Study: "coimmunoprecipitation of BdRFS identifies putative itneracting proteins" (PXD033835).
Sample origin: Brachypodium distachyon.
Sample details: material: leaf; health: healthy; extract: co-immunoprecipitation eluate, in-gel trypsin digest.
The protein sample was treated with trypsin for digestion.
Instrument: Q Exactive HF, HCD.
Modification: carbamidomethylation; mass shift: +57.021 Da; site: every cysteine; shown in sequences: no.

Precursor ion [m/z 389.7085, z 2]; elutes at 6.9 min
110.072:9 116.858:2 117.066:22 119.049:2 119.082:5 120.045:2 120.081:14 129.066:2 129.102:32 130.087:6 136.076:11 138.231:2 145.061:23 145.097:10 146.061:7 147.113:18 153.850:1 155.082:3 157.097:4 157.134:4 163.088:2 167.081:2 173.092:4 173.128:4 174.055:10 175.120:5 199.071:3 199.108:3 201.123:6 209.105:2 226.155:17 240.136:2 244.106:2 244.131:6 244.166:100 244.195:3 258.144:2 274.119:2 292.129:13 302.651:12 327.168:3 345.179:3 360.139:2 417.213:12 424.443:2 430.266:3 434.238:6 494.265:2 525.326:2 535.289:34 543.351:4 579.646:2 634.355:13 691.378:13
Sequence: SGVTW(kyn)PK
Match probability: 0.90
Elemental formula: C35H55N9O11
Monoisotopic mass: 777.4021 Da
Error: +0.4 ppm
Matched intensity: 71%
Bond coverage: 6 of 6
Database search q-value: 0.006
Neutral mass: 777.402 Da
Stretches of unproven order: none
Identified fragments: 147.113 -> y1; 244.166 -> y2; 434.238 -> y3; 535.289 -> y4; 634.355 -> y5; 691.378 -> y6; 145.061 -> b2; 244.131 -> b3; 345.179 -> b4; 129.102 -> y1-H2O; 130.087 -> y1-NH3; 226.155 -> y2-H2O; 417.213 -> y3-NH3; 327.168 -> b4-H2O; 117.066 -> a2; 157.097 -> int. GV; 173.128 -> int. VT-CO; 201.123 -> int. VT; 240.136 -> int. GVT-H2O; 258.144 -> int. GVT; 274.119 -> int. TW(kyn)-H2O; 292.129 -> int. TW(kyn)